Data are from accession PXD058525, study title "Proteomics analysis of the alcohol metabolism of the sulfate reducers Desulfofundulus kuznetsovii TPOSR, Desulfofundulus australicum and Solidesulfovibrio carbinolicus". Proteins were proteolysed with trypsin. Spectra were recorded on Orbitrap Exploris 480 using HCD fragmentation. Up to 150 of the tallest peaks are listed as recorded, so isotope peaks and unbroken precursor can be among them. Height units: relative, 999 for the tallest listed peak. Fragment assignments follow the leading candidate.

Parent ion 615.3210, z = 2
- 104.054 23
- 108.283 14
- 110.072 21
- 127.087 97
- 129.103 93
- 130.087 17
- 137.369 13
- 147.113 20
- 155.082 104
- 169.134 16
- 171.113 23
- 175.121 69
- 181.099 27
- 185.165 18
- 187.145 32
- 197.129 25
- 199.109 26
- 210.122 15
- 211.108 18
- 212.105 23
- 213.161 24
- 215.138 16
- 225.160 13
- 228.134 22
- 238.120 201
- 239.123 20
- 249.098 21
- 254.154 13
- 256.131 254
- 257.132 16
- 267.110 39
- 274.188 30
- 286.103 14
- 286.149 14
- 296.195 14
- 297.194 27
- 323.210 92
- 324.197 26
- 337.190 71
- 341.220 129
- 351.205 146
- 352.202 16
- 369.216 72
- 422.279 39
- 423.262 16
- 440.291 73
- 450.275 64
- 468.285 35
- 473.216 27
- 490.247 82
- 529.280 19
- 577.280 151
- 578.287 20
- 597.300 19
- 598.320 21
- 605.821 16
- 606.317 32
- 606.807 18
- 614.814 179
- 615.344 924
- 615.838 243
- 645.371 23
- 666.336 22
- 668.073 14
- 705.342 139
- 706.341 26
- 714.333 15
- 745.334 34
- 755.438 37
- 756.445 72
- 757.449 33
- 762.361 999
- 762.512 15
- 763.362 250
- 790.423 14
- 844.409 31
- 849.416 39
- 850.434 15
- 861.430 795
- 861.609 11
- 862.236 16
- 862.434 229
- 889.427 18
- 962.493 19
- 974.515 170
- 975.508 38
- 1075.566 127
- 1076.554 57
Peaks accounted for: 762.361 (y7), 861.430 (y8), 256.131 (b3), 763.362 (y7 isotope), 862.434 (y8 isotope), 238.120 (b3-H2O), 974.515 (y9), 577.280 (y5), 351.205 (b4-H2O), 705.342 (y6), 341.220 (a4), 1075.566 (y10), 155.082 (b2), 127.087 (a2), 490.247 (y4), 440.291 (a5), 369.216 (b4), 175.121 (y1), 450.275 (b5-H2O), 468.285 (b5), 745.334 (y7-NH3), 187.145 (TI-CO internal), 606.317 (precursor-H2O++), 844.409 (y8-NH3), 181.099 (PT-H2O internal), 473.216 (y4-NH3), 706.341 (y6 isotope), 199.109 (PT internal), 197.129 (TI-H2O internal), 213.161 (IV internal), 171.113 (PT-CO internal), 104.054 (immonium M), 228.134 (a3), 578.287 (y5 isotope), 239.123 (b3-H2O isotope), 529.280 (y10-H2O++), 606.807 (precursor-NH3++), 185.165 (IV-CO internal), 257.132 (b3 isotope), 215.138 (TI internal)
ID: GPTIVGQSPSMR
Confidence: secure, 99%
Mods: none
Theoretical neutral mass: 1228.6234 Da
Precursor mass error: +3.3 ppm
Matched intensity: 65%
Backbone bonds with an ion: 8 of 11
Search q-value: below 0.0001
Neutral mass: 1228.627 Da